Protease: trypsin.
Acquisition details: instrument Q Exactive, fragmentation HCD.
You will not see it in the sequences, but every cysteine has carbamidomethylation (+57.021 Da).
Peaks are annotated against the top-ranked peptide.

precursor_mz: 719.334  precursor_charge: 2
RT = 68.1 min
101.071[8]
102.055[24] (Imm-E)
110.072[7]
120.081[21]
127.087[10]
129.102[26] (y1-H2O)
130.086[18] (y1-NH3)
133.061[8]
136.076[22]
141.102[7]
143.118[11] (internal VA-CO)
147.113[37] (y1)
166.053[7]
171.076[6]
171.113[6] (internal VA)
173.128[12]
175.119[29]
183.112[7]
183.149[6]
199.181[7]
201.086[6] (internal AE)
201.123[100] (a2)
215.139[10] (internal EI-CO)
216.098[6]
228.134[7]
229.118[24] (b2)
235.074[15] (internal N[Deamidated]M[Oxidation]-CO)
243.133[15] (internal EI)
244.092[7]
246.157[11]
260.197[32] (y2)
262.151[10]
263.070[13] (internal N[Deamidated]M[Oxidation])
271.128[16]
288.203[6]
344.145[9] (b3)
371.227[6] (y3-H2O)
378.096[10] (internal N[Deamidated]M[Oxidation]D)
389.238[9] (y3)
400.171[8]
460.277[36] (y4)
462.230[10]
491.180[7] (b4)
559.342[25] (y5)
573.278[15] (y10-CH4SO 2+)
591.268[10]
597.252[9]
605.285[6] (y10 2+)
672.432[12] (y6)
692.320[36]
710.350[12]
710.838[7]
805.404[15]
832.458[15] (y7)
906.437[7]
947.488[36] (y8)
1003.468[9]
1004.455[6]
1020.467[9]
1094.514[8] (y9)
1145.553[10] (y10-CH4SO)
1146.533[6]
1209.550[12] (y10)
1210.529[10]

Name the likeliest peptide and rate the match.
DLN[Deamidated]M[Oxidation]DCIVAEIK [firm]

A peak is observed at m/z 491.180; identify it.
Identity of m/z 491.180: b4 - the first 4 residues (DLNM), charge 1+.

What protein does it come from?
Keratin, type II cuticular Hb3 (KRT83, P78385), residues 273 to 284.

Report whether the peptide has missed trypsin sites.
There are none.